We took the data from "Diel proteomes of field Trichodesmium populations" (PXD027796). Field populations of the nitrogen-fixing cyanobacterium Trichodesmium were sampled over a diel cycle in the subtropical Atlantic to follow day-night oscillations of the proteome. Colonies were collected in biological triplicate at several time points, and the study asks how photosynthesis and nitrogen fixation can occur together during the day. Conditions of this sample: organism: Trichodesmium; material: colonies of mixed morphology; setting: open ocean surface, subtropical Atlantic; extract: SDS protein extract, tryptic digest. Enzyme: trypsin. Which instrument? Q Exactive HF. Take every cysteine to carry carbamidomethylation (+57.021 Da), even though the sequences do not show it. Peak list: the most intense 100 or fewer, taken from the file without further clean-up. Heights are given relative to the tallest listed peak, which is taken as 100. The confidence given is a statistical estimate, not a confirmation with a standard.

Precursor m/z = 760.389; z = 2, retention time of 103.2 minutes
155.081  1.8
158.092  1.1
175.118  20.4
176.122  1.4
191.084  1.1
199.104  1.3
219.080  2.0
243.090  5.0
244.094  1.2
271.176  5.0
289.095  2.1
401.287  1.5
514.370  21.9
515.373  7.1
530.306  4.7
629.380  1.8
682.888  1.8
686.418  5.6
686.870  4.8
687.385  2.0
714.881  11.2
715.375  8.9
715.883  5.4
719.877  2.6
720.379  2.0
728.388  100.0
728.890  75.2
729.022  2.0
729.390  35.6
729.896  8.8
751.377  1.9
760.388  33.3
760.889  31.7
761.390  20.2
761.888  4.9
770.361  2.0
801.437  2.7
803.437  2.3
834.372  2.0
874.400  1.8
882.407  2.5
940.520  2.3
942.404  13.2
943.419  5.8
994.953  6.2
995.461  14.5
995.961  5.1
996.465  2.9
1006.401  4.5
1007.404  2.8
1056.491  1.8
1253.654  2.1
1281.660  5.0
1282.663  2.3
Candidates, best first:
- M(ox)AACLRDGDIILR: 99%
Mods: oxidation on M1 | Chemical formula: C62H110N20O20S2 | Measured neutral mass: 1518.763 Da
Ion assignments: 155.081 b2-CH4SO, 158.092 y1-NH3, 175.118 y1, 176.122 y1 M+1, 191.084 a2, 219.080 b2, 271.176 y2-NH3, 401.287 y3, 514.370 y4, 515.373 y4 M+1, 686.418 y6, 686.870 y12 2+, 728.388 p-CH4SO 2+, 728.890 p-CH4SO 2+ M+1, 729.390 p-CH4SO 2+ M+2, 729.896 p-CH4SO 2+ M+3, 751.377 p-H2O 2+, 760.388 p 2+, 760.889 p 2+ M+1, 761.390 p 2+ M+2, 761.888 p 2+ M+3, 770.361 b7-CH4SO, 801.437 y7, 940.520 y8-NH3, 942.404 b9-CH4SO, 1006.401 b9, 1007.404 b9 M+1, 1281.660 b12-CH4SO, 1282.663 b12-CH4SO M+1